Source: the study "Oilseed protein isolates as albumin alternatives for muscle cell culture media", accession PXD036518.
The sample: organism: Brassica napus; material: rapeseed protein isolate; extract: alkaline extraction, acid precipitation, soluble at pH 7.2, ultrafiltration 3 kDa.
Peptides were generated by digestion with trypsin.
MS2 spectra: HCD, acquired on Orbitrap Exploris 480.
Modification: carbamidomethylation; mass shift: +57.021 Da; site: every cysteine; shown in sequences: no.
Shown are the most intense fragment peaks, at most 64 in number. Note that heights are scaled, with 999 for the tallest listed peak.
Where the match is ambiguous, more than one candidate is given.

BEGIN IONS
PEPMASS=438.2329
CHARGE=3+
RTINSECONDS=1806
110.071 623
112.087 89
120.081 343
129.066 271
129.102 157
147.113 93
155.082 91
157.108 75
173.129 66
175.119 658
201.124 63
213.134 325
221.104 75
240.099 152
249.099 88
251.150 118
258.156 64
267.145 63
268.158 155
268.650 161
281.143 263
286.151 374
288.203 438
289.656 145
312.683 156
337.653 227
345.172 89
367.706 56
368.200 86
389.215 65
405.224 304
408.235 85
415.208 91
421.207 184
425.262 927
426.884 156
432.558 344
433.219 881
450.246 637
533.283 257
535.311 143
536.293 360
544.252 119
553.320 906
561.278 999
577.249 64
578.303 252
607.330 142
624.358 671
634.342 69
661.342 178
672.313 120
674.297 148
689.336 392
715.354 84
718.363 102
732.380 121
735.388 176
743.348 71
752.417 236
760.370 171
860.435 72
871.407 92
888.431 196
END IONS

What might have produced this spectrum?
REFQQAQHLR
Confidence: very high, 99%

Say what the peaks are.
{"110.071": "Imm-H", "112.087": "Imm-R-17", "120.081": "Imm-F", "157.108": "y1-18", "175.119": "y1", "213.134": "y3(2+)", "251.150": "internal HL", "258.156": "a2", "268.650": "y4-17(2+)", "281.143": "b4(2+)", "286.151": "b2", "288.203": "y2", "312.683": "y5(2+)", "345.172": "b5(2+)", "368.200": "y6-17(2+)", "405.224": "a3", "408.235": "y3-17", "415.208": "b3-18", "425.262": "y3", "432.558": "p-17(3+)", "433.219": "b3", "450.246": "internal AQHL", "533.283": "a4", "535.311": "y4-18", "536.293": "y4-17", "544.252": "b4-17", "553.320": "y4", "561.278": "b4", "607.330": "y5-17", "624.358": "y5", "661.342": "a5", "672.313": "b5-17", "689.336": "b5", "732.380": "a6", "735.388": "y6-17", "743.348": "b6-17", "752.417": "y6", "760.370": "b6", "860.435": "a7", "871.407": "b7-17", "888.431": "b7"}

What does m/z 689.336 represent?
The signal at m/z 689.336 corresponds to b5, namely the first 5 residues (REFQQ), charge 1+.

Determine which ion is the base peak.
The peak at m/z 561.278 comes from b4, that is, the first 4 residues (REFQ), charge 1+.